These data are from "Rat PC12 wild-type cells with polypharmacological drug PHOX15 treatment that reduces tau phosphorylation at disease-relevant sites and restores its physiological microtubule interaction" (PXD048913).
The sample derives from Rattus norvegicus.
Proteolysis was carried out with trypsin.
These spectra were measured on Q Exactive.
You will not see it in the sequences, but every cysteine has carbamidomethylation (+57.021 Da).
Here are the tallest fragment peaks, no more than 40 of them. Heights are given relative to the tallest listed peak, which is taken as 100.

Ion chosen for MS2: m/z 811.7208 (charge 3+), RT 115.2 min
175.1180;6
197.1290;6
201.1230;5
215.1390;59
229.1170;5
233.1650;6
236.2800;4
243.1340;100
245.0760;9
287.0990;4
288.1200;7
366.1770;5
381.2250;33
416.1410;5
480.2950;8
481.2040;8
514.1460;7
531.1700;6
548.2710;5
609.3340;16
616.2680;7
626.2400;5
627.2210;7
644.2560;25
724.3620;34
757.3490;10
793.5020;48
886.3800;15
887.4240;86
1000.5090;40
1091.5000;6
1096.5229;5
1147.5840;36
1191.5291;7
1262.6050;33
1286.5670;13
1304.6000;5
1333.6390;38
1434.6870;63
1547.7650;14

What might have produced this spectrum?
IEIDNGDELTADFLYDEVHPK
Conf.: 99%

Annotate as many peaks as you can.
201.1230 [int ID-CO] | 215.1390 [a2] | 229.1170 [int ID] | 243.1340 [b2] | 245.0760 [int DE] | 287.0990 [int DNG] | 288.1200 [int TAD] | 366.1770 [int EVH] | 381.2250 [y3] | 416.1410 [int NGDE] | 480.2950 [y4] | 481.2040 [int DEVH] | 609.3340 [y5] | 724.3620 [y6] | 886.3800 [b8] | 887.4240 [y7] | 1000.5090 [y8] | 1147.5840 [y9] | 1262.6050 [y10] | 1286.5670 [b12] | 1333.6390 [y11] | 1434.6870 [y12] | 1547.7650 [y13]

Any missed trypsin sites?
No missed sites.

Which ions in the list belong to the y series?
y3, y4, y5, y6, y7, y8, y9, y10, y11, y12 and y13.

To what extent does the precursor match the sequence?
Expected m/z 811.7201; deviation +0.9 ppm.

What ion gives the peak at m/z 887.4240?
The ion y7 accounts for m/z 887.4240: the last 7 residues (YDEVHPK), charge 1+.